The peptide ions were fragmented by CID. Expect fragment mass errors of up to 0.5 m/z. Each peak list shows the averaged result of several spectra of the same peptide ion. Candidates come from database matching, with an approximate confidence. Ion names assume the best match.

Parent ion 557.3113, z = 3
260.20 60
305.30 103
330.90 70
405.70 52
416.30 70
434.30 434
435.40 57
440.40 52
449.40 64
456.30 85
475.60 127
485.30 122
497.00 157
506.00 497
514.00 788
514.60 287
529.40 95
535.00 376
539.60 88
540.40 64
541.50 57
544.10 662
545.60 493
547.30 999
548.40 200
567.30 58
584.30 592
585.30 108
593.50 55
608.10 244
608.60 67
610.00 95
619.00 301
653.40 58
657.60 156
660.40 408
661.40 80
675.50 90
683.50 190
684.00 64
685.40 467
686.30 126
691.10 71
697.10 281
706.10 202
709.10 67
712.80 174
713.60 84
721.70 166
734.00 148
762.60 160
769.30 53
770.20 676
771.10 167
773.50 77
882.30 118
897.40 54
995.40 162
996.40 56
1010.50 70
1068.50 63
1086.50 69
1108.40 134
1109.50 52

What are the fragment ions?
| m/z | ion |
|---|---|
| 305.30 | y3+ |
| 434.30 | y4+ |
| 547.30 | y5+ |
| 660.40 | y6+ |
| 330.90 | y6++ |
| 773.50 | y7+ |
| 1086.50 | y10+ |
| 544.10 | y10++ |
| 593.50 | y11++ |
| 657.60 | y12++ |
| 706.10 | y13++ |
| 260.20 | b2+ |
| 485.30 | b4+ |
| 584.30 | b5+ |
| 897.40 | b8+ |
| 449.40 | b8++ |
| 1010.50 | b9+ |
| 506.00 | b9++ |
| 619.00 | b11++ |
| 683.50 | b12++ |
| 734.00 | b13++ |
| 416.30 | y4-H2O+ |
| 697.10 | y13-H2O++ |
| 567.30 | b5-NH3+ |
| 440.40 | b8-H2O++ |
| 497.00 | b9-H2O++ |
| 610.00 | b11-H2O++ |
| 653.40 | a6+ |
| 762.60 | b14++ or y14-H2O++ |
| 435.40 | y4+ M+1 |
| 548.40 | y5+ M+1 |
| 585.30 | b5+ M+1 |
| 661.40 | y6+ M+1 |

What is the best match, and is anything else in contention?
KMPQVPTDLLLETGK 99%

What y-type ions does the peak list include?
y3, y4, y5, y6, y7, y10, y11, y12 and y13.

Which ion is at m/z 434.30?
The peak at m/z 434.30 is assigned to y4+, which represents the last 4 residues (ETGK), charge 1+.

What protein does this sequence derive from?
Albumin (ALB, P19121), residues 442 to 456.

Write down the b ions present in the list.
b2, b4, b5, b8, b9, b11, b12 and b13.